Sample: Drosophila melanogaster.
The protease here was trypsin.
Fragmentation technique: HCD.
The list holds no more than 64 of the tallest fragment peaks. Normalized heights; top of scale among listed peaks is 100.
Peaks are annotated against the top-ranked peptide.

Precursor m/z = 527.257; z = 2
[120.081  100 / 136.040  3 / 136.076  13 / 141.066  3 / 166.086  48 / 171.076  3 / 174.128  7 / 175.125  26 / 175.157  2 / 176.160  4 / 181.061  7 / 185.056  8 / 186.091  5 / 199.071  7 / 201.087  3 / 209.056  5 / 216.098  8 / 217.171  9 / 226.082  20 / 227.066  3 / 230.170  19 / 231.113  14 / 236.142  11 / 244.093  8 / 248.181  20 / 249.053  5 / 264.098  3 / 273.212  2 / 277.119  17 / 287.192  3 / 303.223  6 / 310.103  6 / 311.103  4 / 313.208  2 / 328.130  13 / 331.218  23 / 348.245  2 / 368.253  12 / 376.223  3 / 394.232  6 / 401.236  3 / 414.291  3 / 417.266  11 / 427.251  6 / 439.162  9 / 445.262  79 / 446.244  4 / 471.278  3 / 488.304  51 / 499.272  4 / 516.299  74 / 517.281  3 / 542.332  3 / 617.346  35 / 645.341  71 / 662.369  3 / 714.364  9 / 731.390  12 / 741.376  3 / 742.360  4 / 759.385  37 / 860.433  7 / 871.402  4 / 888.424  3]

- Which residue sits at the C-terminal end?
  Phenylalanine (F).

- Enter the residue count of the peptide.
  7 amino acid residues.

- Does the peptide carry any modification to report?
  Yes (a TMT 6/10/11-plex tag on the N-terminus).

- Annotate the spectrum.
  * 166.086 = y1
* 331.218 = b1
* 445.262 = b2
* 516.299 = b3
* 645.341 = b4
* 759.385 = b5
* 888.424 = b6
* 277.119 = y2-18
* 427.251 = b2-18
* 499.272 = b3-17
* 741.376 = b5-18
* 742.360 = b5-17
* 871.402 = b6-17
* 303.223 = a1
* 417.266 = a2
* 488.304 = a3
* 617.346 = a4
* 731.390 = a5
* 860.433 = a6
* 201.087 = internal AE
* 216.098 = internal EN-28
* 226.082 = internal EN-18
* 244.093 = internal EN
* 120.081 = imm. F
* 230.170 = tag ion

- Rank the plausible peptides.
  (tmt)-TNAENEF - 99%

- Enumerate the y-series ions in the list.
  y1.